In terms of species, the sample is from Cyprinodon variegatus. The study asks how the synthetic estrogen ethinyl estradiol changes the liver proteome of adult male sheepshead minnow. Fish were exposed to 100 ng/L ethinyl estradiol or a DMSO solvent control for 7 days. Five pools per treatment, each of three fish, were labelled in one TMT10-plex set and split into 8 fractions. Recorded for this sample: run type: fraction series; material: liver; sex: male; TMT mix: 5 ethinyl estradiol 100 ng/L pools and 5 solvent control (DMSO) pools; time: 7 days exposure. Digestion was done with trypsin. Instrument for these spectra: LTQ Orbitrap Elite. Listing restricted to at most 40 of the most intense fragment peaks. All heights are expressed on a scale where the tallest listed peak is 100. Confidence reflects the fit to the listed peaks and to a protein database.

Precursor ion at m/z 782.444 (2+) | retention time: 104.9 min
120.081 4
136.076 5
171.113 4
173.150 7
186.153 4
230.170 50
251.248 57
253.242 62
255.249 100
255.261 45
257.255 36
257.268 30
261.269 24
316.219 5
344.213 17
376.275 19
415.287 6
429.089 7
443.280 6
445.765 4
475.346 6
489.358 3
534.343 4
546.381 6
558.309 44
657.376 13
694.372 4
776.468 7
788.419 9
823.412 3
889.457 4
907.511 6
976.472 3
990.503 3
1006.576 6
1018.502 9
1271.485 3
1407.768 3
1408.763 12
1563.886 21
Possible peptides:
#1 (tmt)-NVDVMTEAVK(tmt) (prob. 99%)
Chemical formula: C62[13C]8H120N14[15N]2O21S
Calculated mass: 1562.8744 Da
Bond coverage: 9 of 9
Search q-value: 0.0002
Marked peaks:
mz,ion
230.170,whole tag
316.219,a1
344.213,b1
376.275,y1
415.287,a2
443.280,b2
475.346,y2
546.381,y3
558.309,b3
657.376,b4
776.468,y5
788.419,b5
889.457,b6
907.511,y6
1006.576,y7
1018.502,b7
1563.886,prec